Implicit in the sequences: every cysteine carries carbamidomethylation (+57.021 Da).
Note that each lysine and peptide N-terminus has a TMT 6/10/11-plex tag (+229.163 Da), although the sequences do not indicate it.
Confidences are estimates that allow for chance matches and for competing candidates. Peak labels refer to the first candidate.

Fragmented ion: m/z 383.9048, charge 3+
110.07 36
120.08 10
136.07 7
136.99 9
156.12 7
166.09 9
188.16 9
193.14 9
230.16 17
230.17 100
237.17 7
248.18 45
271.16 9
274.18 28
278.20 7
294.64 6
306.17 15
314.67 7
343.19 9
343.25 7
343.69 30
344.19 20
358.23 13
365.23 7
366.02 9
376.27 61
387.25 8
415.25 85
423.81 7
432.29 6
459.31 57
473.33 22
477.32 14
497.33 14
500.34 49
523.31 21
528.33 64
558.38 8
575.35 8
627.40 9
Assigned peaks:
ion	m/z
cleaved tag	230.17
b2	358.23
y1	376.27
a3	387.25
b3	415.25
y2-CH4SO	459.31
a4	500.34
y2	523.31
b4	528.33
y3-CH4SO	558.38
b5	627.40
Candidate: GAGLVM[+15.9949]K (very strong, 98%)
Mods: oxidation on M6 | Formula: C45[13C]8H94N10[15N]2O13S | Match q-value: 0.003 | Protein: DnaJ heat shock protein family (Hsp40) member C13 (Dnajc13, D4AFX7) | Protein's organism: Mus musculus

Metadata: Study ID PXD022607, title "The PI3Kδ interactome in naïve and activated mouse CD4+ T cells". The sample comes from Mus musculus. Recorded for this sample: material: CD4+ T cell blasts; extract: streptavidin affinity purification; mixed: p110δ-AviTag vs control pull-down, unstimulated vs TCR-stimulated. enzyme=trypsin. The instrument in this experiment was Q Exactive Plus; ions were fragmented by HCD.